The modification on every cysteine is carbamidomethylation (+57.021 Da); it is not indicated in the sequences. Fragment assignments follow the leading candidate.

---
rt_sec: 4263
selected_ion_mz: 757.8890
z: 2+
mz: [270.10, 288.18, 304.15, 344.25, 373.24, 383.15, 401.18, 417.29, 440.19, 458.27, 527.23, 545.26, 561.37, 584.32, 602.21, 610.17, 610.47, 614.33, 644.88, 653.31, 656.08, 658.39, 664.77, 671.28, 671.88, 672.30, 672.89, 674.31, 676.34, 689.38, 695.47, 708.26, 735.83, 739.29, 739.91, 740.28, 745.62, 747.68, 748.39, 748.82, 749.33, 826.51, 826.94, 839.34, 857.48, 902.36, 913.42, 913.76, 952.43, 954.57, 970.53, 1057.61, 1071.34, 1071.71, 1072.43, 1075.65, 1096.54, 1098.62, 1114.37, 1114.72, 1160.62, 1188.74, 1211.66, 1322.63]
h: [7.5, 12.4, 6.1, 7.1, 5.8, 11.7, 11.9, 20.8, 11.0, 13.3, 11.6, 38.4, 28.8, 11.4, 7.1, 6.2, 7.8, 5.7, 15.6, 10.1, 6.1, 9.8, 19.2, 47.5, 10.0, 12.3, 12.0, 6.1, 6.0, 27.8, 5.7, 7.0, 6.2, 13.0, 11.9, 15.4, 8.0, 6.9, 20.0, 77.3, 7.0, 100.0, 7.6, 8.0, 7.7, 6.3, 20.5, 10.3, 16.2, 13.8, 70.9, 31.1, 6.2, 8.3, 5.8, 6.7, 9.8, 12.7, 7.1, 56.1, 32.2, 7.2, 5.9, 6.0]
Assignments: y2+ +ER = 304.15, y3+ +L = 417.29, y5+ +LQ = 658.39, y7+ +PA = 826.51, y8+ +S = 913.42, y9+ +G = 970.53, y10+ +S = 1057.61, y11+ +G = 1114.72, y12++ +L = 614.33, b3+ +GET = 288.18, b4+ +L = 401.18, b5+ +G = 458.27, b7+ +SG = 602.21, b8+ +S = 689.38, b10+ +PA = 857.48, b12+ +LQ = 1098.62, b13+ +L = 1211.66, y11-H2O+ = 1096.54, b3-H2O+ = 270.10, b4-H2O+ = 383.15, b5-H2O+ = 440.19, b7-H2O+ = 584.32, b8-H2O+ = 671.28, b10-H2O+ = 839.34, b11-H2O+ = 952.43, b14-H2O+ = 1322.63, a4+ = 373.24, b6-H2O+ or y4-H2O+ = 527.23, b6+ or y4+ = 545.26, precursor-H2O++ = 748.82
Candidate: GETLGSGSPALQLER
Probability: 99%
Chemical formula: C63H107N19O24; Monoisotopic mass: 1513.7736 Da; Backbone bonds with an ion: 9 of 14; From protein: Trafficking protein particle complex subunit 11 (AB1Y20_005361, A0AB34J428); Neutral mass: 1513.763 Da

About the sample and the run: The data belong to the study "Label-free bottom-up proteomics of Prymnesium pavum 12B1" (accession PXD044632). Sample from Prymnesium parvum. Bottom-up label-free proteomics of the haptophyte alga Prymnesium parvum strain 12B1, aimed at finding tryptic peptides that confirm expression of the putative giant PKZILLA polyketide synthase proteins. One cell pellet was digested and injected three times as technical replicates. The sample: strain: 12B1; material: lyophilized cell pellet; extract: tryptic peptides (urea/SDS lysate). Protein cleavage by trypsin. Spectra were acquired by CID fragmentation; the instrument was Orbitrap Fusion. Expect fragment mass errors of up to 0.5 m/z.